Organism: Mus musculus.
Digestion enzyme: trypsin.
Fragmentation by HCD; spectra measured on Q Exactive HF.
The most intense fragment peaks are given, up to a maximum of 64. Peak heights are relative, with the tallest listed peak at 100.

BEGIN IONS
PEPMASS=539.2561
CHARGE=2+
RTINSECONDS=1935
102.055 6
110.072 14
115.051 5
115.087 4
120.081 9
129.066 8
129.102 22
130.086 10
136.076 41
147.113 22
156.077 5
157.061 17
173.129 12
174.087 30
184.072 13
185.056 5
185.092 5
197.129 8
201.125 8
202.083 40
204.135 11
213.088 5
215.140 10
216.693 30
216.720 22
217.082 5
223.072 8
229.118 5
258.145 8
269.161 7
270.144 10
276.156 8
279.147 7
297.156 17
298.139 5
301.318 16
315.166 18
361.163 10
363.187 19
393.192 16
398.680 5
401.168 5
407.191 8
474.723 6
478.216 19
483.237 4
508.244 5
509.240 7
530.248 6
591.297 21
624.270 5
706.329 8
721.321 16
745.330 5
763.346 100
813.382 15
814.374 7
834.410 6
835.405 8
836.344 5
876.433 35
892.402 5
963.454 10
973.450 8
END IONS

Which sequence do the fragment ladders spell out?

The precursor, m/z 539.2561 with charge state 2+, has neutral mass 1076.498 Da.

Series: y; read from: C-terminus; start: water plus a proton (19.018):
y1 147.113: +128.095 = K
y2 276.156: +129.043 = E
y3 363.187: +87.031 = S
y4 478.216: +115.029 = D
y5 591.297: +113.081 = L/I
y6 706.329: +115.032 = D
y7 763.346: +57.017 = G
y8 876.433: +113.087 = L/I
y9 963.454: +87.021 = S
Gap from the last y ion to MH+: 114.05 = N

The b series goes from the N-terminus, and its starting value is a proton (1.007):
b2 202.083: +201.076 = possibly N + S (order not shown)
b3 315.166: +113.083 = L/I

NSIGDIDSEK is the matched peptide, and its calculated mass is 1076.499 Da. These steps cannot tell L from I.

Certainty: almost certain
Peak assignments: 147.113 = y1 +K | 276.156 = y2 +E | 363.187 = y3 +S | 478.216 = y4 +D | 591.297 = y5 +I | 706.329 = y6 +D | 763.346 = y7 +G | 876.433 = y8 +I | 963.454 = y9 +S | 202.083 = b2 +NS | 315.166 = b3 +I | 129.102 = y1-H2O | 130.086 = y1-NH3 | 258.145 = y2-H2O | 745.330 = y7-H2O | 184.072 = b2-H2O | 185.056 = b2-NH3 | 297.156 = b3-H2O | 298.139 = b3-NH3 | 174.087 = a2 | 530.248 = prec-H2O++ | 173.129 = SI-CO internal | 201.125 = SI internal | 217.082 = SE internal | 229.118 = DI internal | 401.168 = GDID internal | 102.055 = imm(E)